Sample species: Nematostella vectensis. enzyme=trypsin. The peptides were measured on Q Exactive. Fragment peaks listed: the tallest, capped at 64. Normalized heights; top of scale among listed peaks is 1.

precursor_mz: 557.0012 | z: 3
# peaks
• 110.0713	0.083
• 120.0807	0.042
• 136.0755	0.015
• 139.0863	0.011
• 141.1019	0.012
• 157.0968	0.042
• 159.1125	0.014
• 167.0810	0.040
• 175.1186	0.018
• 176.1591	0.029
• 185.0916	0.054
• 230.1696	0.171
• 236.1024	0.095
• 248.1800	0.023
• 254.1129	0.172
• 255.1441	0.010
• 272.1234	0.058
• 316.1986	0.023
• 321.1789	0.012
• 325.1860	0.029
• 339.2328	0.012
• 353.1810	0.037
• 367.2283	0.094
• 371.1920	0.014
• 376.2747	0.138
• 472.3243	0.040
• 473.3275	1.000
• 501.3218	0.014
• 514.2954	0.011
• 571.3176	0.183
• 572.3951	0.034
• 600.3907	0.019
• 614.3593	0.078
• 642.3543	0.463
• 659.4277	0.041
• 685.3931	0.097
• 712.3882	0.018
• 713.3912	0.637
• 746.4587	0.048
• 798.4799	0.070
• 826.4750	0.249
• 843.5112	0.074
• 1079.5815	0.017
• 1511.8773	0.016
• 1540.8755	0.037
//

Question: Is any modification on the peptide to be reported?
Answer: Yes, the peptide carries a TMT 6/10/11-plex tag on the N-terminus and a TMT 6/10/11-plex tag on K12.

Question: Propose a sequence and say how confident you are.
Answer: (+229.16)-HFGAALPSSVPK(+229.16) [99%]

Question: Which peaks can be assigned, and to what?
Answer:
| m/z | ion |
|---|---|
| 376.2747 | y1 |
| 473.3275 | y2 |
| 572.3951 | y3 |
| 659.4277 | y4 |
| 746.4587 | y5 |
| 843.5112 | y6 |
| 367.2283 | b1 |
| 514.2954 | b2 |
| 571.3176 | b3 |
| 642.3543 | b4 |
| 713.3912 | b5 |
| 826.4750 | b6 |
| 1079.5815 | b9-H2O |
| 339.2328 | a1 |
| 614.3593 | a4 |
| 685.3931 | a5 |
| 798.4799 | a6 |
| 157.0968 | int(PS-CO) |
| 167.0810 | int(PS-H2O) |
| 185.0916 | int(PS) |
| 254.1129 | int(PSS-H2O) |
| 272.1234 | int(PSS) |
| 371.1920 | int(PSSV) |
| 110.0713 | immonium H |
| 120.0807 | immonium F |
| 230.1696 | whole tag |